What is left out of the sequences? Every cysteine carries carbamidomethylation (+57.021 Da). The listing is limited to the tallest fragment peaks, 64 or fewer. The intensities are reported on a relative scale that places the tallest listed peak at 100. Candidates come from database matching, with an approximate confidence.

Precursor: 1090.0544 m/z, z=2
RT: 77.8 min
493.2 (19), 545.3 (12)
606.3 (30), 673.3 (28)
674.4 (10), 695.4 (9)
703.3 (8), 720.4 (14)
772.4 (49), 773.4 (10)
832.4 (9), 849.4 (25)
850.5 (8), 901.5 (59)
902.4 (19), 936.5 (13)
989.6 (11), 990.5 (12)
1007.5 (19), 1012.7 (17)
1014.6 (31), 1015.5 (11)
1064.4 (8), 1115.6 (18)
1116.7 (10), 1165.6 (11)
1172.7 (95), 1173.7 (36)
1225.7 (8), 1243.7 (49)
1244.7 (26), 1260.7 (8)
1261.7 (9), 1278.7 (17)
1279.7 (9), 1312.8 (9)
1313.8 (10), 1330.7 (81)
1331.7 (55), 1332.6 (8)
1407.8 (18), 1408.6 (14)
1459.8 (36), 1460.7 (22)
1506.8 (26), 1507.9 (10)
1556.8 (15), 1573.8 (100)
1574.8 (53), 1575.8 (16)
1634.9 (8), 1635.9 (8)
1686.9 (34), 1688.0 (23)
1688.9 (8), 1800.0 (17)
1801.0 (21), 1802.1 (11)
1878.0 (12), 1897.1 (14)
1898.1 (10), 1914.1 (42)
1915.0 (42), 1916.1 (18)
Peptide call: HQNLINESAGTIEVQLEQR
ID confidence: confident, 99%
PTMs: none
Theoretical neutral mass: 2178.1029 Da
Precursor mass error: -4.0 ppm
Share of listed intensity explained: 93%
Backbone bonds with an ion: 14 of 18
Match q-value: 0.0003
Protein's organism: Mesomycoplasma hyopneumoniae
Neutral mass: 2178.094 Da
Ion assignments:
b4+	493.2
y4+	545.3
b5+	606.3
y5+	673.3
y5+ isotope	674.4
b6-NH3+	703.3
b6+	720.4
y6+	772.4
y6+ isotope	773.4
b7-NH3+	832.4
b7+	849.4
b7+ isotope	850.5
y7+	901.5
y7+ isotope	902.4
b8+	936.5
b9-H2O+	989.6
b9-NH3+	990.5
b9+	1007.5
y18-H2O++	1012.7
y8+	1014.6
y8+ isotope	1015.5
b10+	1064.4
y9+	1115.6
y9+ isotope	1116.7
b11+	1165.6
y10+	1172.7
y10+ isotope	1173.7
y11-H2O+	1225.7
y11+	1243.7
y11+ isotope	1244.7
b12-H2O+	1260.7
b12-NH3+	1261.7
b12+	1278.7
b12+ isotope	1279.7
y12-H2O+	1312.8
y12-NH3+	1313.8
y12+	1330.7
y12+ isotope	1331.7
b13+	1407.8
b13+ isotope	1408.6
y13+	1459.8
y13+ isotope	1460.7
b14+	1506.8
b14+ isotope	1507.9
y14-NH3+	1556.8
y14+	1573.8
y14+ isotope	1574.8
b15+	1634.9
b15+ isotope	1635.9
y15+	1686.9
y15+ isotope	1688.0
y16+	1800.0
y16+ isotope	1801.0
y17+	1914.1
y17+ isotope	1915.0

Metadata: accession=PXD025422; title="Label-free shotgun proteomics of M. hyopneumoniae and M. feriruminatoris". Species in the dataset: Mesomycoplasma hyopneumoniae 232 and Mycoplasma feriruminatoris. Sample conditions: strain: 232; material: cells; medium: Hayflick medium without glucose with 0.5% sodium pyruvate; time: 48 h growth. Enzymatic digestion was performed using trypsin. Spectra were recorded on LTQ Orbitrap Velos using CID fragmentation. Fragments were measured at unit resolution, so match them within 0.5 m/z.